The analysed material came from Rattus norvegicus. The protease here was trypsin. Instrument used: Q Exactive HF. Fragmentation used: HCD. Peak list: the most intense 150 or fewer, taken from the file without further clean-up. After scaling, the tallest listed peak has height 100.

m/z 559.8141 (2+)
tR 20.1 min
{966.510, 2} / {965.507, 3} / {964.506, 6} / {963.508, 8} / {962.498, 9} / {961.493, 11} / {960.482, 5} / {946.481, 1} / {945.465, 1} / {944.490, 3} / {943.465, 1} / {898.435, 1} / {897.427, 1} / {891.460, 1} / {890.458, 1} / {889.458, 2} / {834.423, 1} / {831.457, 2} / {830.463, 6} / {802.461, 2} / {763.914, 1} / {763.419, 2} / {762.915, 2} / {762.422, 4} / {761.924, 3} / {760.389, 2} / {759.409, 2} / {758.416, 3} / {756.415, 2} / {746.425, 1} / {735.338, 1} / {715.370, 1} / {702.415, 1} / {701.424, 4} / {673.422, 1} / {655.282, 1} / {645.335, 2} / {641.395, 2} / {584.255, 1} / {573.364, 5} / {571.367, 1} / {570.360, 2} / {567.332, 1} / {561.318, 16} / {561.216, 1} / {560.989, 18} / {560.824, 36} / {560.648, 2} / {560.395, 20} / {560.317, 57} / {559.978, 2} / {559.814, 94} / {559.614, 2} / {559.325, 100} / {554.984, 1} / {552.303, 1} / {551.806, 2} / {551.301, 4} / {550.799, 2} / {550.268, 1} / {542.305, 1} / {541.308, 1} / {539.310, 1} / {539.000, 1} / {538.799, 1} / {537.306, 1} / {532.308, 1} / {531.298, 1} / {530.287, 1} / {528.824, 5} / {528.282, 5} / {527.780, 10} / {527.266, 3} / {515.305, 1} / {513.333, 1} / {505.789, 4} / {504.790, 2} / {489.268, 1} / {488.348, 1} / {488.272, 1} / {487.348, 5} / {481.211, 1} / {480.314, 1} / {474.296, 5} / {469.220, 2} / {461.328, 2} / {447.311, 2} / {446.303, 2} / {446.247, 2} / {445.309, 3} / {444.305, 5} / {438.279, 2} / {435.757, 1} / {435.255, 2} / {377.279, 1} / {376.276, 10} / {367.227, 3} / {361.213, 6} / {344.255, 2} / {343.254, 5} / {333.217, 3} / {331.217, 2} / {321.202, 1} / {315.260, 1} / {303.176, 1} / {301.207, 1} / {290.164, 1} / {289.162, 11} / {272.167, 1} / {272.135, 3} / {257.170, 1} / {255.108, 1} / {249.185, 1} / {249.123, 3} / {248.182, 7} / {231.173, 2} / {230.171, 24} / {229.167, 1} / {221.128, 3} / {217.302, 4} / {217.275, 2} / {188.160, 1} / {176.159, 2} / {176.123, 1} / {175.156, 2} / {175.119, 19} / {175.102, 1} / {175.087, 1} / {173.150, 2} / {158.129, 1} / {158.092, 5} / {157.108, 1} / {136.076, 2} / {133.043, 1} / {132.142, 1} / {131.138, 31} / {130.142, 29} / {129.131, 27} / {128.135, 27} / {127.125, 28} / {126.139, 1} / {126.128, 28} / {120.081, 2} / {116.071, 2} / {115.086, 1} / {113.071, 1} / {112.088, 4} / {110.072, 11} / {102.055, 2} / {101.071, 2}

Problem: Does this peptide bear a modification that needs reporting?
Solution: Reportable modification: yes; a TMT 6/10/11-plex tag on the N-terminus.

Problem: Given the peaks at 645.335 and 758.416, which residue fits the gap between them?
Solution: The spacing of 113.081 matches leucine or isoleucine (L/I), whose residue mass is 113.084.

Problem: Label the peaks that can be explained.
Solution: 175.12 (y1 +R) | 289.16 (y2 +N) | 645.34 (y5 +VQE) | 758.42 (y6 +I) | 361.21 (b1 +[TMT6plex]-M) | 474.30 (b2 +I) | 573.36 (b3 +V) | 701.42 (b4 +Q) | 830.46 (b5 +E) | 157.11 (y1-H2O) | 158.09 (y1-NH3) | 272.14 (y2-NH3) | 333.22 (a1) | 446.30 (a2) | 551.30 (prec-NH3++) | 559.81 (prec++) | 101.07 (immonium Q) | 102.06 (immonium E) | 112.09 (immonium R-NH3) | 230.17 (tag ion) | 126.13 (reporter ion) | 127.13 (reporter ion) | 128.14 (reporter ion) | 129.13 (reporter ion) | 130.14 (reporter ion) | 131.14 (reporter ion) | 132.14 (reporter ion isotope) | 176.12 (y1 isotope) | 231.17 (tag ion isotope) | 290.16 (y2 isotope) | 551.81 (prec-NH3++ isotope) | 552.30 (prec-NH3++ 2nd isotope) | 560.32 (prec++ isotope) | 560.82 (prec++ 2nd isotope)

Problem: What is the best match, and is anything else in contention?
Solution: [TMT6plex]-MIVQENR
Match probability: 98%

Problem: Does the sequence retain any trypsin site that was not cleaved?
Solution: Zero missed sites.

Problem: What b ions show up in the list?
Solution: b1, b2, b3, b4 and b5.

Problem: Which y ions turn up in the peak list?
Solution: y1, y2, y5 and y6.

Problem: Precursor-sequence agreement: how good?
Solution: A theoretical m/z of 559.8131 puts the error at +1.8 ppm.